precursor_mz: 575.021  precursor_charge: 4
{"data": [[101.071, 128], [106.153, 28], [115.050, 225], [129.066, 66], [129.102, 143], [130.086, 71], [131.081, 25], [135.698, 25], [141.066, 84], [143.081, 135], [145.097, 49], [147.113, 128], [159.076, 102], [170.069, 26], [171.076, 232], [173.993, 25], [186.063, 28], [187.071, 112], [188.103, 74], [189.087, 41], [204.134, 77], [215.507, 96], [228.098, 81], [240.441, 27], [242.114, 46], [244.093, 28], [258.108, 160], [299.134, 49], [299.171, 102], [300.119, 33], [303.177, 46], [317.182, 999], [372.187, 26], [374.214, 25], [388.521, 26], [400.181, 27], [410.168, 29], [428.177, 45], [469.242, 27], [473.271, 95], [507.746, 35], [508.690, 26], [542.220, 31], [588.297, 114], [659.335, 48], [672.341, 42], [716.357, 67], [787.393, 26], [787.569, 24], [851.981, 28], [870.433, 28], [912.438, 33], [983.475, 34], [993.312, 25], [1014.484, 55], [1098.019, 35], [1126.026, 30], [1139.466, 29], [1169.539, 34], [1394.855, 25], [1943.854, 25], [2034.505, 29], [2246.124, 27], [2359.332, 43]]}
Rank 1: GGP(ox)GSP(ox)GP(ox)KGEKGEP(ox)GGAGADGVP(ox)GK, toss-up
Precursor neutral mass: 2296.055 Da
Annotated peaks: 101.071 is int(GA-CO); 115.050 is b2; 129.066 is int(GA); 129.102 is y1-H2O; 130.086 is y1-NH3; 143.081 is int(GP(ox)-CO); 147.113 is y1; 159.076 is int(GE-CO); 171.076 is int(GP(ox)); 187.071 is int(GE); 204.134 is y2; 228.098 is b3; 244.093 is int(GAD); 258.108 is int(P(ox)GS); 299.134 is int(P(ox)GGA); 299.171 is y3-H2O; 300.119 is int(GEP(ox)); 317.182 is y3; 372.187 is int(GEKG); 428.177 is int(P(ox)GSP(ox)G); 469.242 is int(P(ox)GP(ox)KG); 473.271 is y5; 507.746 is y12 2+; 542.220 is b7; 588.297 is y6; 659.335 is y7; 716.357 is y8; 787.393 is y9; 1014.484 is y12

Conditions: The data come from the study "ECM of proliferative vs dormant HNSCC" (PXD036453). Species in the dataset: Homo sapiens and Mus musculus. The digest was prepared with trypsin. The experiment used LTQ Orbitrap Velos as its mass spectrometer.